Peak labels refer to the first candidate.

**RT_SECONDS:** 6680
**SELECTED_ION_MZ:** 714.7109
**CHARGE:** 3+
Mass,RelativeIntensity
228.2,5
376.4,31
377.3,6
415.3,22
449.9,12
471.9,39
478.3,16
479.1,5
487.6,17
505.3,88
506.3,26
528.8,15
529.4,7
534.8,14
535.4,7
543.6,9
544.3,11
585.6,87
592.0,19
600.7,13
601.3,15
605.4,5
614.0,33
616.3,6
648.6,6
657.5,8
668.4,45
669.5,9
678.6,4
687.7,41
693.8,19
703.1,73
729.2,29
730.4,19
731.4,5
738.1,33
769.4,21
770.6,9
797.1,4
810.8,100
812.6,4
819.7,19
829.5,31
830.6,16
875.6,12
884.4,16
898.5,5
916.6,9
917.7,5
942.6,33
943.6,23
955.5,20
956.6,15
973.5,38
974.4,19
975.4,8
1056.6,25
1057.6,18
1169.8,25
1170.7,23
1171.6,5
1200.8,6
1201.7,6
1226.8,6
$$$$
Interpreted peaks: y1 at 376.4, y1 isotope at 377.3, b6++ at 415.3, b7++ at 471.9, y2 at 505.3, y2 isotope at 506.3, b8++ at 528.8, y7++ at 544.3, b9++ at 585.6, y8-H2O++ at 592.0, y8++ at 601.3, b10++ at 614.0, b4 at 616.3, y9-H2O++ at 648.6, y9++ at 657.5, y3 at 668.4, y3 isotope at 669.5, b11-H2O++ at 678.6, b11++ at 687.7, b12++ at 738.1, y4 at 769.4, y4 isotope at 770.6, b13-H2O++ at 810.8, b13++ at 819.7, b6 at 829.5, b6 isotope at 830.6, b14++ at 884.4, y5-H2O at 898.5, y5 at 916.6, y5 isotope at 917.7, b7 at 942.6, b7 isotope at 943.6, y6-H2O at 955.5, y6-H2O isotope at 956.6, y6 at 973.5, y6 isotope at 974.4, b8 at 1056.6, b8 isotope at 1057.6, b9 at 1169.8, b9 isotope at 1170.7, y8 at 1200.8, b10 at 1226.8
Rank 1: (tmt)-DDGVNVINIGM(ox)TYEK(tmt)
Reliability: firm
Runners-up: none close
Formula: C87[13C]8H154N20[15N]2O31S; Monoisotopic mass: 2141.1080 Da; Mass error: +1.3 ppm; Backbone bonds with an ion: 10 of 14; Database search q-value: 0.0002; Protein match: Small ribosomal subunit protein uS2 (PAPYR_6278, A0ABQ8UFG5); Position in protein: 354-368; Taxon: Paratrimastix pyriformis; Measured neutral mass: 2141.111 Da

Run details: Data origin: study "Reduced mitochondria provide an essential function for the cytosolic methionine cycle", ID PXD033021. Sample organism: Paratrimastix pyriformis. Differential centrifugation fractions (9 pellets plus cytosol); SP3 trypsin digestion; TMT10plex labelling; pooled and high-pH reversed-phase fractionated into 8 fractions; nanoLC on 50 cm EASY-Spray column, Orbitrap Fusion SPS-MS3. The sample: material: cells; tmt channels: differential centrifugation subcellular fractions (LOPIT). The sample was digested using trypsin. Fragmentation: CID; instrument: Orbitrap Fusion. Fragments were measured at unit resolution, so match them within 0.5 m/z.